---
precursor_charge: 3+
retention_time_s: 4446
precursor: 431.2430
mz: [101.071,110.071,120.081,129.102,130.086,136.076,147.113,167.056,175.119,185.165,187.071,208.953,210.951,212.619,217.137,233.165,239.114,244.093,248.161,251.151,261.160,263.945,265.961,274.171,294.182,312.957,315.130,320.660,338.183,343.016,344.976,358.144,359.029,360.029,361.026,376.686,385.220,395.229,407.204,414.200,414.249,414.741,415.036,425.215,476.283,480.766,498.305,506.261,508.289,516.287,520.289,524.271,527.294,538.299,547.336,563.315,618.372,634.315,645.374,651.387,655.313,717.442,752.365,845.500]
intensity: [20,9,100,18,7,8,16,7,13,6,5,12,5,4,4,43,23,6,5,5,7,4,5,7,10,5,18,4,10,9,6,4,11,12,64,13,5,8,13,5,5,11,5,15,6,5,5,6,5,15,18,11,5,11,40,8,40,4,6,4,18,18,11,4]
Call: FIADQVAPFKR, 0.99
Chemical formula: C61H94N16O15
Calculated mass: 1290.7085 Da
Cleavages seen: 7 of 10
Measured neutral mass: 1290.707 Da
Order taken from the database: F1-I2, P8-K10
Interpreted peaks: 101.071 (imm(Q)), 120.081 (imm(F)), 175.119 (y1), 233.165 (a2), 261.160 (b2), 274.171 (y4++), 315.130 (int(ADQ)), 414.200 (int(ADQV)), 414.741 (y7-NH3++), 480.766 (y8++), 516.287 (y9++), 547.336 (y4), 618.372 (y5), 717.442 (y6), 845.500 (y7)

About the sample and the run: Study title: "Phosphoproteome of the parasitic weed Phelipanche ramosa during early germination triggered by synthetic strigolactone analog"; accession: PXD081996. Conditions of this sample: organism: Phelipanche ramosa; material: seeds. Proteolytic enzyme: trypsin. Mass spectrometer Orbitrap Exploris 240, fragmentation HCD.